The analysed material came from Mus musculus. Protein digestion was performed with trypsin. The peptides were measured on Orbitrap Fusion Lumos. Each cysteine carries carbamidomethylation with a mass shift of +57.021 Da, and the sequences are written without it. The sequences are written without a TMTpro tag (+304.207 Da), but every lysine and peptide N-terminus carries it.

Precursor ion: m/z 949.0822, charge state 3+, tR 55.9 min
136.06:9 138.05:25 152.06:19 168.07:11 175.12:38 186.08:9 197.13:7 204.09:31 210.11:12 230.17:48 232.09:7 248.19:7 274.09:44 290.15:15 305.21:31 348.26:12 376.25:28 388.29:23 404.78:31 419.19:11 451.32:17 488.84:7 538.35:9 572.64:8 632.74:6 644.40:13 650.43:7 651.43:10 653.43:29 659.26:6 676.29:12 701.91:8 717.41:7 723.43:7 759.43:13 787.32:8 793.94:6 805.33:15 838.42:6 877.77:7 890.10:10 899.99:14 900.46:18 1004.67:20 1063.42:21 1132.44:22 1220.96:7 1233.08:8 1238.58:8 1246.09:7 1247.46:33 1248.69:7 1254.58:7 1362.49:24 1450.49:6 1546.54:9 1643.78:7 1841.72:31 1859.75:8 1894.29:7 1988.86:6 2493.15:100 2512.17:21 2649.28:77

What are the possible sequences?
1. AKPVVS[Phospho]DDDS[Phospho]EEEQEEDR (99%)

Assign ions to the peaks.
| m/z | ion |
|---|---|
| 175.12 | y1 |
| 1247.46 | y10-H3PO4 |
| 404.78 | b2^2 |
| 305.21 | tag ion |
| 376.25 | b1 |
| 1362.49 | y11-H3PO4 |
| 1132.44 | y9-H3PO4 |
| 1063.42 | y8 |
| 1004.67 | b4 |
| 805.33 | y6 |
| 290.15 | y2 |
| 759.43 | b9-H3PO4^2 |
| 644.40 | b7-H3PO4^2 |
| 348.26 | a1 |
| 676.29 | y5 |
| 419.19 | y3 |
| 701.91 | b8-H3PO4^2 |
| 787.32 | y6-H2O |
| 659.26 | y5-NH3 |

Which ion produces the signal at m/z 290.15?
m/z 290.15: y2, the last 2 residues (DR), charge 1+.

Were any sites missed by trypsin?
Count: 0.